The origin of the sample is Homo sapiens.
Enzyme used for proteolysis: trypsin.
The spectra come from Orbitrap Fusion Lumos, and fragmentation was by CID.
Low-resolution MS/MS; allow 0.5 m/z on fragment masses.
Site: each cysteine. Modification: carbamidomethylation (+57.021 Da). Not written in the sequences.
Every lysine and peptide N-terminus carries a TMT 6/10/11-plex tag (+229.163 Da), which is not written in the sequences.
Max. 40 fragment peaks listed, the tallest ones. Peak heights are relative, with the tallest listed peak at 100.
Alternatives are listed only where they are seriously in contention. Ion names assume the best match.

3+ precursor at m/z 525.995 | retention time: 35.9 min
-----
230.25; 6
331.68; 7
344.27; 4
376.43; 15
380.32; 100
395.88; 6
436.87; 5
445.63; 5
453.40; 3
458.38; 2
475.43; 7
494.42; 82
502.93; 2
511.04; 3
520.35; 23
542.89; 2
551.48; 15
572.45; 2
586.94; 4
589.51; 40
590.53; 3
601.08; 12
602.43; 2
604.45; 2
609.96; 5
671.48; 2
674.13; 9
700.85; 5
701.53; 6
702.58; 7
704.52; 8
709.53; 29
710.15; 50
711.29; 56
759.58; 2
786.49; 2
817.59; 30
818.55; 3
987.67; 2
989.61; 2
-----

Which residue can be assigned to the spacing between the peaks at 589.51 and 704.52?
Observed difference: 115.01. Matching residue: aspartate (D). Residue mass: 115.03.

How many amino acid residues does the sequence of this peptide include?
8 residues in total.

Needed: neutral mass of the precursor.
Evaluating 3 × (m/z − 1.00728) gives 1574.963 Da.

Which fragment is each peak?
376.43  y_1 +K
475.43  y_2 +V
589.51  y_3 +N
704.52  y_4 +D
817.59  y_5 +I
989.61  y_7 +GD
759.58  b_3 +KGD
380.32  b_3 2+
436.87  b_4 2+ +I
987.67  b_5 +D
494.42  b_5 2+
551.48  b_6 2+ +N
601.08  b_7 2+ +V
572.45  y_3-NH3
520.35  p-H2O 3+
590.53  y_3 isotope
818.55  y_5 isotope

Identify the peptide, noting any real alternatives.
KGDIDNVK
Match confidence: high, 99%

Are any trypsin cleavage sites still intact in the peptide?
The enzyme failed to cut after K1, giving a count of 1.

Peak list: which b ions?
b3, b4, b5, b6 and b7.